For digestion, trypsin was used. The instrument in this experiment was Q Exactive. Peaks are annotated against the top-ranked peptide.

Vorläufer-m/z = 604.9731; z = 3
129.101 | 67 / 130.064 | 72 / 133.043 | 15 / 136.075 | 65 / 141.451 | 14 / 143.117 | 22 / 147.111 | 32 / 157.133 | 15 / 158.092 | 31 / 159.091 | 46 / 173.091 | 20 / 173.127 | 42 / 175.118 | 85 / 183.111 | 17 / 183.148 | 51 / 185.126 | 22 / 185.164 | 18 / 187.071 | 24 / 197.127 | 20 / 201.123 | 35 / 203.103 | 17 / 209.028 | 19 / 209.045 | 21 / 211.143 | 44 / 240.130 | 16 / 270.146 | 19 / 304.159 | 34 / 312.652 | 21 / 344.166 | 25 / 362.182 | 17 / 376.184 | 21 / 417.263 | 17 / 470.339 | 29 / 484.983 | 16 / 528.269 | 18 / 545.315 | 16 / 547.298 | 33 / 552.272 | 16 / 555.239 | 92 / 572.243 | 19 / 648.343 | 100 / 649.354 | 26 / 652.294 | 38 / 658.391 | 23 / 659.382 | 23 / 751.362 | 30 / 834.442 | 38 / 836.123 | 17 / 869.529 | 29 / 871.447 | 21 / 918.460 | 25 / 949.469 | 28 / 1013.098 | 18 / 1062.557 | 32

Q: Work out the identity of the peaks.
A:
  175.118 y1 +R
  547.298 y4 +SVW
  648.343 y5 +T
  834.442 y7 +SV
  949.469 y8 +D
  1062.557 y9 +I
  197.127 b2 +VP
  555.239 b5 +EDN
  652.294 b6 +P
  751.362 b7 +V
  158.092 y1-NH3
  344.166 y2-NH3
  159.091 imm. W

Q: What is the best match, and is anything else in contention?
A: VPEDNPVIDSVTSVWR, 0.99

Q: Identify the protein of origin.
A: NADH-quinone oxidoreductase, subunits C and D (nuoCD, A0A0K2G8R0), residues 91 to 106.